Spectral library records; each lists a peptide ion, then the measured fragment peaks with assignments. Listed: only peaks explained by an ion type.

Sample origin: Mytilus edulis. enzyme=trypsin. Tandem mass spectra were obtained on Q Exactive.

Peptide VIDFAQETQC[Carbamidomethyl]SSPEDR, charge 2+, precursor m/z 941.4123
175.118 433 y1; 185.165 399 a2;
213.160 155 b2; 235.107 252 DF-CO internal;
263.102 398 DF internal; 290.145 226 y2;
328.186 620 b3; 334.137 129 DFA internal;
516.241 999 y4; 603.264 178 y5;
690.304 453 y6; 850.332 491 y7;
978.392 437 y8; 1079.443 981 y9;
1208.467 777 y10; 1319.530 165 y11-NH3;
1336.542 660 y11; 1407.582 688 y12;
1554.633 228 y13; 1669.665 457 y14
ID confidence: strong, 90%